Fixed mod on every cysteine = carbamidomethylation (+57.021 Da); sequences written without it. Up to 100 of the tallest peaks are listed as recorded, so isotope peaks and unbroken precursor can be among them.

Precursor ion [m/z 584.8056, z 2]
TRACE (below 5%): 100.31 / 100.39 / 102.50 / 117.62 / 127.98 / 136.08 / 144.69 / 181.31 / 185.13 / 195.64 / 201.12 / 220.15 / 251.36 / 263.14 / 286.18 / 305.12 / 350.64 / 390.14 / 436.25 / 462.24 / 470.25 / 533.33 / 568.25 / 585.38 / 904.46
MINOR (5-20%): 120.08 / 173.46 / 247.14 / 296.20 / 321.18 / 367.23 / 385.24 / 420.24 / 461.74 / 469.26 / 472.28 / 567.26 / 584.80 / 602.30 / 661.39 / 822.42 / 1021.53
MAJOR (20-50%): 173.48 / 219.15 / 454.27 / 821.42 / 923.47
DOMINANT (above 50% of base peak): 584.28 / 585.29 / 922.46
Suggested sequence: FVTCQIVSSK
Est. probability: 99%
Runners-up: none found
Molecular formula: C51H85N13O16S
Calculated monoisotopic mass: 1167.5958 Da
Precursor mass error: +0.7 ppm
Backbone bonds with an ion: 7 of 9
Neutral mass: 1167.597 Da
Residues whose order the peaks leave open: S8-K10
Ions assigned: 120.08 (F immonium); 201.12 (internal VT); 219.15 (a2); 220.15 (a2 iso1); 247.14 (b2); 321.18 (y3); 390.14 (internal TCQ); 420.24 (y4); 461.74 (y8^2); 462.24 (y8^2 iso1); 533.33 (y5); 584.80 (p^2); 661.39 (y6); 821.42 (y7); 822.42 (y7 iso1); 904.46 (y8-H2O); 922.46 (y8); 923.47 (y8 iso1); 1021.53 (y9)

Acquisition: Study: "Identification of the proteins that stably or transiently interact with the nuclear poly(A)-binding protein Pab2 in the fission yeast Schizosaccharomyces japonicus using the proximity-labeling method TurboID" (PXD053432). Sample: Schizosaccharomyces japonicus. Conditions of this sample: material: vegetative cells; genotype: Pab2-TurboID fusion; treatment: bait: Pab2-TurboID proximity labeling; extract: streptavidin enrichment of biotinylated proteins. Proteolysis: trypsin. Mass spectrometer Orbitrap Fusion, fragmentation HCD.